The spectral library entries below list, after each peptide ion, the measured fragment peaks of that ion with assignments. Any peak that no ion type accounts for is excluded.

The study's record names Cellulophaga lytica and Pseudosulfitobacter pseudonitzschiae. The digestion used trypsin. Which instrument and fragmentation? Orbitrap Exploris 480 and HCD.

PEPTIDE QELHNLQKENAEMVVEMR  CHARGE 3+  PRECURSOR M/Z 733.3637
(306.160 | 38) (y2)
(534.271 | 44) (y4)
(633.340 | 48) (y5)
(718.352 | 24) (b6-NH3)
(727.362 | 51) (precursor-H2O+++)
(727.698 | 100) (precursor-H2O+++ M+1)
(764.380 | 58) (y6)
(863.439 | 23) (b7)
(893.424 | 52) (y7)
(914.447 | 23) (y15++)
(964.459 | 29) (y8)
(1078.504 | 39) (y9)
(1207.545 | 23) (y10)
Assignment confidence: 99%

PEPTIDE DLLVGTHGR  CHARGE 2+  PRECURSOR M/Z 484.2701
(175.119 | 21) (y1)
(201.123 | 49) (a2)
(229.118 | 54) (b2)
(313.673 | 12) (y6++)
(342.202 | 25) (b3)
(370.214 | 10) (y7++)
(527.268 | 100) (y5)
(626.338 | 84) (y6)
(739.422 | 38) (y7)
Assignment confidence: 99%

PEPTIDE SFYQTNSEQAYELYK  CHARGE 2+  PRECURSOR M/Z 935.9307
(101.071 | 9) (imm. Q)
(136.076 | 100) (imm. Y)
(147.113 | 16) (y1)
(207.113 | 60) (a2)
(235.108 | 50) (b2)
(292.129 | 53) (YQ internal)
(310.176 | 30) (y2)
(364.151 | 20) (AYE internal)
(398.171 | 21) (b3)
(423.261 | 26) (y3)
(477.235 | 18) (AYEL internal)
(552.303 | 27) (y4)
(715.369 | 23) (y5)
(728.340 | 14) (y12-H2O++)
(786.408 | 27) (y6)
(810.371 | 16) (y13-NH3++)
(914.461 | 21) (y7)
(1043.503 | 19) (y8)
(1130.538 | 28) (y9)
(1244.579 | 41) (y10)
(1328.604 | 11) (y11-NH3)
(1345.627 | 63) (y11)
(1456.667 | 15) (y12-NH3)
(1473.690 | 14) (y12)
Assignment confidence: 99%

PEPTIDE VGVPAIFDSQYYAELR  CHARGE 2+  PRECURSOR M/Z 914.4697
(120.081 | 10) (imm. F)
(129.103 | 13) (a2)
(136.076 | 12) (imm. Y)
(141.103 | 11) (PA-CO internal)
(157.098 | 6) (b2)
(169.097 | 52) (PA internal)
(175.119 | 9) (y1)
(256.167 | 6) (b3)
(282.182 | 35) (PAI internal)
(288.204 | 11) (y2)
(325.187 | 9) (GVPA internal)
(424.258 | 9) (b5)
(429.251 | 7) (PAIF internal)
(488.284 | 8) (y4)
(509.346 | 7) (a6)
(537.341 | 9) (b6)
(544.276 | 15) (PAIFD internal)
(651.341 | 14) (y5)
(778.374 | 6) (y13-NH3++)
(786.890 | 78) (y13++)
(814.408 | 18) (y6)
(942.471 | 12) (y7)
(1029.500 | 40) (y8)
(1144.525 | 57) (y9)
(1291.596 | 100) (y10)
(1404.680 | 32) (y11)
(1475.725 | 15) (y12)
(1572.775 | 28) (y13)
Assignment confidence: 99%

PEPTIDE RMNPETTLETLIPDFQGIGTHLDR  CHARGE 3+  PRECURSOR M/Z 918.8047
(213.087 | 7) (PD internal)
(246.092 | 6) (MN internal)
(406.689 | 7) (b7-H2O++)
(463.232 | 12) (b8-H2O++)
(472.235 | 7) (b8++)
(536.760 | 15) (b9++)
(578.277 | 35) (b10-H2O++)
(587.281 | 25) (b10++)
(634.818 | 14) (b11-H2O++)
(678.341 | 49) (y12++)
(698.362 | 15) (y6)
(729.333 | 6) (b6)
(734.881 | 7) (y13++)
(830.384 | 14) (b7)
(868.465 | 18) (y8)
(943.468 | 15) (b8)
(996.523 | 7) (y9)
(1072.510 | 12) (b9)
(1143.592 | 10) (y10)
(1155.549 | 26) (b10-H2O)
(1173.557 | 21) (b10)
(1258.627 | 9) (y11)
(1286.639 | 29) (b11)
(1355.672 | 100) (y12)
(1371.726 | 10) (a12)
(1399.727 | 27) (b12)
Assignment confidence: 99%